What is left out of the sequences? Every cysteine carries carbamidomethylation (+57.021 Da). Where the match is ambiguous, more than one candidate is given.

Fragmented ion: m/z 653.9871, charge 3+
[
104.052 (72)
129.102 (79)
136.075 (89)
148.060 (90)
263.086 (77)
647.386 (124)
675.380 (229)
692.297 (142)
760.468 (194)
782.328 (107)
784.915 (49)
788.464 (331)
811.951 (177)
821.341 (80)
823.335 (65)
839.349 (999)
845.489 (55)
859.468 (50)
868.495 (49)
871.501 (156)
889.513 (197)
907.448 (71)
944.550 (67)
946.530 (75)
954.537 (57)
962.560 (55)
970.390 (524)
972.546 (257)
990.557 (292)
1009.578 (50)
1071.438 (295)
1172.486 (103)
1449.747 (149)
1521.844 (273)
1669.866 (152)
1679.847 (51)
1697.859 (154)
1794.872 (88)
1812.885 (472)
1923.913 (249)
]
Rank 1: YLRELLTTMGDRFTDE
Certainty: 99%
Other contenders: none
PTMs: none
Calculated monoisotopic mass: 1958.9408 Da
Mass error: -0.7 ppm
Share of listed intensity explained: 78%
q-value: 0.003
Measured neutral mass: 1958.939 Da
Labelled peaks: 104.052 = Imm-M; 136.075 = Imm-Y; 148.060 = y1; 263.086 = y2; 647.386 = a5; 675.380 = b5; 760.468 = a6; 782.328 = y6; 788.464 = b6; 821.341 = y7-H2O; 839.349 = y7; 871.501 = b7-H2O; 889.513 = b7; 962.560 = a8; 970.390 = y8; 972.546 = b8-H2O; 990.557 = b8; 1071.438 = y9; 1172.486 = y10; 1449.747 = b12; 1669.866 = a14; 1679.847 = b14-H2O; 1697.859 = b14; 1794.872 = b15-H2O; 1812.885 = b15

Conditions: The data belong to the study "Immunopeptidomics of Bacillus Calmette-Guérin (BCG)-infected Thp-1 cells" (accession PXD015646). The sample: organism: Homo sapiens infected with Mycobacterium bovis BCG; strain: THP-1; material: macrophage-like cells (PMA-differentiated); treatment: infection with BCG-GFP; extract: HLA class I-bound peptides (W6/32 immunoprecipitation); fraction: pooled even HPLC fractions. The peptides were measured without protease digestion. Instrument used: Orbitrap Fusion Lumos.